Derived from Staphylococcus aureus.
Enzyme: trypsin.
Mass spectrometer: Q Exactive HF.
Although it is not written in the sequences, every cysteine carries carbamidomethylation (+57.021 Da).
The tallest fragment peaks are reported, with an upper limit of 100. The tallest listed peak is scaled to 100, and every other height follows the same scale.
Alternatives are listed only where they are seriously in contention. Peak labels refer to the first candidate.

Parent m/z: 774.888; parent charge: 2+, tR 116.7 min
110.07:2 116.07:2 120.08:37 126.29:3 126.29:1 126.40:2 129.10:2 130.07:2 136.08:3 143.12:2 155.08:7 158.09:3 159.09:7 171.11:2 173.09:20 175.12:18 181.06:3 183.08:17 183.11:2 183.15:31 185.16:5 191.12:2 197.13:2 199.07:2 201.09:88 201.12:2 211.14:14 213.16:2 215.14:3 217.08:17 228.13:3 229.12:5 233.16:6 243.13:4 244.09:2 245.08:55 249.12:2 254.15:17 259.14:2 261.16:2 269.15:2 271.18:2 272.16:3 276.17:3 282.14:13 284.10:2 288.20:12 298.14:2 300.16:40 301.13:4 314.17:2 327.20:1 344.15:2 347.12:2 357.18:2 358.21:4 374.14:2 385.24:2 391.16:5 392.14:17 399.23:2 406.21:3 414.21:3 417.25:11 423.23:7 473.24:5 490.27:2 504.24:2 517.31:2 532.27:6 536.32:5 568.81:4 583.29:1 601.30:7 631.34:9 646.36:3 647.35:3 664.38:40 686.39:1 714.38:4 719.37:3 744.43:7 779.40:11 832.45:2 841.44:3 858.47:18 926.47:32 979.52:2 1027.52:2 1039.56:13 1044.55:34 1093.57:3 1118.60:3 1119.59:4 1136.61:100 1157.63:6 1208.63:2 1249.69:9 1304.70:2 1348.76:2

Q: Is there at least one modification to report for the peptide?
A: Negative.

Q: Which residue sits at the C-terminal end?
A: R = arginine.

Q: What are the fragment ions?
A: {"y1 +R": 175.12, "y2 +I": 288.20, "y3 +E": 417.25, "y4 +D": 532.27, "y5 +V": 631.34, "y6 +L": 744.43, "y7 +N": 858.47, "y8 +W": 1044.55, "y9 +I": 1157.63, "y10 +F": 1304.70, "b2 +DE": 245.08, "b3 +F": 392.14, "y1-NH3": 158.09, "y2-NH3": 271.18, "y3-H2O": 399.23, "y7-NH3": 841.44, "y8-NH3": 1027.52, "b3-H2O": 374.14, "a2": 217.08, "internal-NLV": 327.20, "internal-VDE": 344.15, "internal-IWN": 414.21, "imm(F)": 120.08, "imm(W)": 159.09}

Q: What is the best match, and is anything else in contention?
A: DEFIWNLVDEIR (0.99)
Probably mixed in: EAVLPIFDQIFTR (2+, m/z 774.92): b2 201.09, y2 276.17, b3 300.16, y3 423.23, y4 536.32, y5 664.38, y6 779.40, y7 926.47, y8 1039.56, y9 1136.61, y10 1249.69, y11 1348.76